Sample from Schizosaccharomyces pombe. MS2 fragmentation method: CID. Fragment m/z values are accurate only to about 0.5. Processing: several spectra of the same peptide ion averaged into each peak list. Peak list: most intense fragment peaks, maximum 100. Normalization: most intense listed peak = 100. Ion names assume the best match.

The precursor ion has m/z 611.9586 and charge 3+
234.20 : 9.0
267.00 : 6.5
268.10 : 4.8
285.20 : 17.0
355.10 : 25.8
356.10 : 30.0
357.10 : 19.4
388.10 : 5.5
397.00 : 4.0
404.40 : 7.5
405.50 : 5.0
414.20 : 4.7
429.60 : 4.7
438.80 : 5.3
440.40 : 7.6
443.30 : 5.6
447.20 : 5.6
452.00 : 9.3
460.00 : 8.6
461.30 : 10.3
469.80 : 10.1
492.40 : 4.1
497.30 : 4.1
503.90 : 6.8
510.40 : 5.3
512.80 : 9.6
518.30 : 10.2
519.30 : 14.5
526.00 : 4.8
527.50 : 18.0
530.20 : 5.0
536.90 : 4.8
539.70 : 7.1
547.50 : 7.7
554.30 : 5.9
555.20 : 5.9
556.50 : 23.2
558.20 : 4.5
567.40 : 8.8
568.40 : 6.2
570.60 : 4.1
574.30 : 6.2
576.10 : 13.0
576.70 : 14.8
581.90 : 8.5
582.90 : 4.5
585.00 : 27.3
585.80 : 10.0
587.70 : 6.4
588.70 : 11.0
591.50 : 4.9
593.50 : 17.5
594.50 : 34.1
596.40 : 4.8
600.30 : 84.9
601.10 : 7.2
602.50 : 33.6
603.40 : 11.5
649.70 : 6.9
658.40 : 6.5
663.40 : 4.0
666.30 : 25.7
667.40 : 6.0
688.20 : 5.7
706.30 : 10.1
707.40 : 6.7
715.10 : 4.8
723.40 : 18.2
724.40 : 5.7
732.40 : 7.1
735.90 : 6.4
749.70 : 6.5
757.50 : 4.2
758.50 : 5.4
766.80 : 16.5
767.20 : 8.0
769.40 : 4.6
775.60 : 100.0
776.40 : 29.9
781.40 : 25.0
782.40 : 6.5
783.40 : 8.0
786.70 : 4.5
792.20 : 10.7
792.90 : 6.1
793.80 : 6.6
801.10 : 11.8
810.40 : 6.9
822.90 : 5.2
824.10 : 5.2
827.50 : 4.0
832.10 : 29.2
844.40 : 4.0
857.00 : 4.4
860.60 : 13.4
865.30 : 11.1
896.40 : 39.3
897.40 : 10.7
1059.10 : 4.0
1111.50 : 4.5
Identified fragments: {"234.20": "y2+", "285.20": "b3+", "355.10": "b4-NH3+", "469.80": "b9++", "512.80": "y9++", "518.30": "b10-H2O++", "519.30": "y5+", "527.50": "b10++", "556.50": "y10++", "585.00": "b11++", "658.40": "b12++", "663.40": "y12++", "666.30": "y6+", "667.40": "y6+ iso1", "723.40": "b7+", "724.40": "b7+ iso1", "775.60": "y14++", "781.40": "y7+", "782.40": "y7+ iso1", "801.10": "b15++", "810.40": "b8+", "832.10": "y15++", "844.40": "b16++", "860.60": "y16++", "896.40": "y8+", "897.40": "y8+ iso1", "1111.50": "y10+"}
Candidate peptides:
- NGISHLTSQDDFDGISK (99%)
Mods: none
Molecular formula: C77H120N22O30
Calculated mass: 1832.8541 Da
Explained intensity: 41%
Protein: Acetyl-CoA carboxylase (cut6, P78820)
Species: Schizosaccharomyces pombe
Order not fixed by the main ion series: S4-H5, L6-T7, D13-I15